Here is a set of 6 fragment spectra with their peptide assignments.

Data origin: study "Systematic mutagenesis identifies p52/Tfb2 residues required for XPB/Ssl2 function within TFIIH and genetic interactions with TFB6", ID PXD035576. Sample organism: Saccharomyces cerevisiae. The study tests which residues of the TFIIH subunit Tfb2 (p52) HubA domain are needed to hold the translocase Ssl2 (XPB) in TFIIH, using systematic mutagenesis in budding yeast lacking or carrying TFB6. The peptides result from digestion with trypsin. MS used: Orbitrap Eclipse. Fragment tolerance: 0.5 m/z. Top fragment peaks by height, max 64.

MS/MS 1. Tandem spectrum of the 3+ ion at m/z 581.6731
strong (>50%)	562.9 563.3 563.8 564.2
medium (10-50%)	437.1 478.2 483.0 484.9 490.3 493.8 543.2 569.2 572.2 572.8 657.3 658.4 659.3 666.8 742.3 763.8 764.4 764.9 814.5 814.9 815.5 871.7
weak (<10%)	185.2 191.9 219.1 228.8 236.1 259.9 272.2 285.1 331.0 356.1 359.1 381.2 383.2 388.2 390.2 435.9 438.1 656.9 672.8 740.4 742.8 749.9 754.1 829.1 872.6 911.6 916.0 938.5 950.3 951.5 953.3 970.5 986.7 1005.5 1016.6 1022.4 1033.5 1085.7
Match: FAASIPSVVNVLDAVIK (probable, 90%)
Calculated mass: 1741.9978 Da
Precursor mass error: -0.2 ppm
Bond coverage: 7 of 16
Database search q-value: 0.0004
From protein: Importin subunit beta-4 (KAP123, P40069)
Position in protein: 208-224
Precursor neutral mass: 1741.997 Da
Marked peaks: 569.2 (b6-H2O); 543.2 (b11²⁺); 658.4 (y6); 437.1 (b9²⁺); 742.3 (b15²⁺); 493.8 (b10²⁺); 871.7 (y8); 484.9 (b10-H2O²⁺); 490.3 (b5); 754.1 (y15-H2O²⁺); 740.4 (y7-NH3); 1085.7 (b11); 970.5 (y9); 986.7 (b10); 219.1 (b2); 272.2 (b3-H2O)

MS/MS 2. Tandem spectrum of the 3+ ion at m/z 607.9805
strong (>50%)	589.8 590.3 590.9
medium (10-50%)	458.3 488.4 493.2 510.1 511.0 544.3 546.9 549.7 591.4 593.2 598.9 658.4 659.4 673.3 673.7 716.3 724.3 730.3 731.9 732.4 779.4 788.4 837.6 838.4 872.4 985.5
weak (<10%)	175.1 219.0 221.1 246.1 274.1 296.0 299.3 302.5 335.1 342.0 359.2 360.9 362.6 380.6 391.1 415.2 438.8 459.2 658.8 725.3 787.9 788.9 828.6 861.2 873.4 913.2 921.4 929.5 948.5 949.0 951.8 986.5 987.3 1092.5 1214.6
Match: TADWEAVVLISFVDEK (probable, 90%)
Calculated mass: 1820.9196 Da
Precursor mass error: +0.0 ppm
Bond coverage: 6 of 15
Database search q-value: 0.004
From protein: 5'-3' exoribonuclease 1 (XRN1, P22147)
Position in protein: 635-650
Precursor neutral mass: 1820.920 Da
Marked peaks: 724.3 (y6); 593.2 (b11²⁺); 549.7 (b10²⁺); 716.3 (b13²⁺); 837.6 (y7); 493.2 (b9²⁺); 872.4 (b8); 985.5 (b9); 725.3 (y6 M+1); 391.1 (y3); 873.4 (b8 M+1); 861.2 (y15²⁺); 362.6 (y6²⁺)

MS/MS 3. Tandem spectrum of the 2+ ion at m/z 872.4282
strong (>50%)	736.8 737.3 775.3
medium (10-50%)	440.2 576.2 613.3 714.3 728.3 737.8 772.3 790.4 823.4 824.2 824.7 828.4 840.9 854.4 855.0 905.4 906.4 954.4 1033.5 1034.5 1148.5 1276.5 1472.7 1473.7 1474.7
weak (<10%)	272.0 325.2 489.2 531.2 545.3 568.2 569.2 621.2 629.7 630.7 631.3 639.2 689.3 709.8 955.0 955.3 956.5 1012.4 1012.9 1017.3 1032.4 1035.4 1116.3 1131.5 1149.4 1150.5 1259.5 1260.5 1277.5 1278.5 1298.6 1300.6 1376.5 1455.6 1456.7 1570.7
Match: (+42.01)-SAAPVQDKDTLSNAER (secure, 99%)
Calculated mass: 1742.8435 Da
Precursor mass error: -1.0 ppm
Bond coverage: 9 of 15
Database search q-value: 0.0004
From protein: Mediator of RNA polymerase II transcription subunit 15 (GAL11, P19659)
Position in protein: 2-17
Precursor neutral mass: 1742.842 Da
Marked peaks: 736.8 (y13²⁺); 790.4 (y7); 1033.5 (y9); 1473.7 (y13 M+1); 1472.7 (y13); 772.3 (y14²⁺ or y7-H2O); 905.4 (y8); 1276.5 (y11); 1148.5 (y10); 728.3 (y13-H2O²⁺ or y13-NH3²⁺); 1034.5 (y9 M+1); 576.2 (y5); 906.4 (y8 M+1); 954.4 (b9); 440.2 (a5); 1149.4 (y10 M+1); 1277.5 (y11 M+1); 568.2 (a6); 689.3 (y6); 1455.6 (y13-NH3); 1259.5 (y11-NH3); 1131.5 (y10-NH3); 489.2 (y4); 629.7 (y11-H2O²⁺); 1456.7 (y13-NH3 M+1); 272.0 (b3)

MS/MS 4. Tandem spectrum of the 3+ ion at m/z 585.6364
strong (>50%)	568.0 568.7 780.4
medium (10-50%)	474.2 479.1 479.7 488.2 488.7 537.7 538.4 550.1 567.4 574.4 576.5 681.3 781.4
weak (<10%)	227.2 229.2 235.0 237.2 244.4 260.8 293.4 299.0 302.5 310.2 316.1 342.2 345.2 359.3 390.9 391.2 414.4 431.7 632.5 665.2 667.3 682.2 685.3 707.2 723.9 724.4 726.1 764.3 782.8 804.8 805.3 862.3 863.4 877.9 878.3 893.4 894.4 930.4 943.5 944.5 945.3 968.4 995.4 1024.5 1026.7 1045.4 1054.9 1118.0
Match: FRNVDETLVEEIYK (secure, 99%)
Calculated mass: 1753.8887 Da
Precursor mass error: -0.7 ppm
Bond coverage: 4 of 13
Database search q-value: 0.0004
From protein: General transcription and DNA repair factor IIH subunit TFB4 (TFB4, Q12004)
Position in protein: 118-131
Precursor neutral mass: 1753.887 Da
Marked peaks: 780.4 (y6); 488.2 (b8²⁺); 537.7 (b9²⁺); 681.3 (y5); 781.4 (y6 M+1); 479.1 (b8-H2O²⁺); 682.2 (y5 M+1); 431.7 (b7²⁺); 862.3 (b7); 310.2 (y2); 893.4 (y7); 863.4 (b7 M+1); 390.9 (y6²⁺)

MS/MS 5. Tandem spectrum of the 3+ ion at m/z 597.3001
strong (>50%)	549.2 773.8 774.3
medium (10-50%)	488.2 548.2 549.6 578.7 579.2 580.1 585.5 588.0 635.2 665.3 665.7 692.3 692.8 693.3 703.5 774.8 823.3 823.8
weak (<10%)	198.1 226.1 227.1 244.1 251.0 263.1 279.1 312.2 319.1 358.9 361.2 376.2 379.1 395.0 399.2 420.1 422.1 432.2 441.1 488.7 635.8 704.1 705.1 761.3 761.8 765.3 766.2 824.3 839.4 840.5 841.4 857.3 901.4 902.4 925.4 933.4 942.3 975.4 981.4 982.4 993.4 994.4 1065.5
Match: GSVYNDPFIKDLEHR (secure, 99%)
Calculated mass: 1788.8795 Da
Precursor mass error: -0.6 ppm
Bond coverage: 6 of 14
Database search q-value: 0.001
From protein: RNA polymerase II transcription factor B subunit 3 (TFB3, Q03290)
Position in protein: 274-288
Precursor neutral mass: 1788.878 Da
Marked peaks: 773.8 (y12²⁺); 549.2 (y13³⁺); 692.8 (y11²⁺); 823.3 (y13²⁺); 578.7 (y14³⁺); 488.2 (b9-H2O²⁺); 635.2 (y10²⁺); 226.1 (b3-H2O); 399.2 (y6²⁺); 993.4 (b9); 244.1 (b3); 994.4 (b9 M+1)

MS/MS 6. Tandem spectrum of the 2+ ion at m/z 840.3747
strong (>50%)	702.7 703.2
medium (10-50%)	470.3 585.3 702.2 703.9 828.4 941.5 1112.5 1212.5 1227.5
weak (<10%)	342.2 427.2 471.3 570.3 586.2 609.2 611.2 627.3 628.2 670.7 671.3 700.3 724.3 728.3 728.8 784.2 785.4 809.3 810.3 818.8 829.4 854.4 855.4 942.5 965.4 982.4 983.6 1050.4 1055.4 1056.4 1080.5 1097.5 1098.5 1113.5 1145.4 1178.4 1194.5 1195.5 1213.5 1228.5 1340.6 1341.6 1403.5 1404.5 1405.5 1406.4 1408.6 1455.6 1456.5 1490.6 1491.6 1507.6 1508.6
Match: IYPEQYNYMCDIK (probable, 90%)
From protein: General transcription and DNA repair factor IIH helicase subunit XPD/RAD3 (RAD3, P06839)
Position in protein: 17-29
Precursor neutral mass: 1678.735 Da
Marked peaks: 702.7 (y11²⁺); 609.2 (y5)